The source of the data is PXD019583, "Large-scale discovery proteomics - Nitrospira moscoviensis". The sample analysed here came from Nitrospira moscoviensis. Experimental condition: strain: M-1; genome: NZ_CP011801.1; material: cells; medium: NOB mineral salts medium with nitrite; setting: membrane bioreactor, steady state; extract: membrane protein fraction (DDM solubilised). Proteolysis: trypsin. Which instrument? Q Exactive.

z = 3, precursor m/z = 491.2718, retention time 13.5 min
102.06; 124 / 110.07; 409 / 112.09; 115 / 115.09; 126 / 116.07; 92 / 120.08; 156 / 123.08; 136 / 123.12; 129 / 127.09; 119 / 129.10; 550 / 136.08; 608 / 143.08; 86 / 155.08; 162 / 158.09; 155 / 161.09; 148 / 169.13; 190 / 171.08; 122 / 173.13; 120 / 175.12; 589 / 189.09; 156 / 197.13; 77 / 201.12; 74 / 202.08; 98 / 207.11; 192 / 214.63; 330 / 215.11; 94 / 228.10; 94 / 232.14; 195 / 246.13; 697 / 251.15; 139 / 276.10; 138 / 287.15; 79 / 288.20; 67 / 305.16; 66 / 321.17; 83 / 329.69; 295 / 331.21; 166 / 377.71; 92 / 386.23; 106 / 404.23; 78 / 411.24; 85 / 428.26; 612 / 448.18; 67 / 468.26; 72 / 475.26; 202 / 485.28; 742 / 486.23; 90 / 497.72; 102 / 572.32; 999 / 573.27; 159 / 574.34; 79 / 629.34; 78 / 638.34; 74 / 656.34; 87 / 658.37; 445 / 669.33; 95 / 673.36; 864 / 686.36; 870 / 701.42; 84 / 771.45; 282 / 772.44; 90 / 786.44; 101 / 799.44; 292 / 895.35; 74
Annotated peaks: 572.32: y6, 686.36: b6, 673.36: y7, 485.28: y5, 428.26: y4, 175.12: y1, 658.37: a6, 214.63: y4++, 799.44: b7, 771.45: a7, 232.14: y2, 169.13: internal PV-CO, 331.21: y3, 155.08: internal GP, 573.27: b5, 189.09: internal TS, 158.09: y1-NH3, 161.09: internal TS-CO, 171.08: internal TS-H2O, 173.13: internal SL-CO, 127.09: internal GP-CO, 112.09: R-NH3 immonium, 786.44: y8, 202.08: b2, 669.33: b6-NH3, 215.11: y2-NH3, 411.24: y4-NH3, 197.13: internal PV, 201.12: internal SL, 468.26: y5-NH3
Assignment: SNQRSLITSGPVGR [99%]
PTMs: none | Chemical formula: C60H106N22O21 | Theoretical neutral mass: 1470.7903 Da | Bond coverage: 10 of 13 | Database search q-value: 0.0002 | Source protein: Putative Vitamin B12 transporter BtuB (NITMOv2_1830, A0A0K2GBC1) | Protein positions: 306-319 | Protein's organism: Nitrospira moscoviensis | Observed mass: 1470.794 Da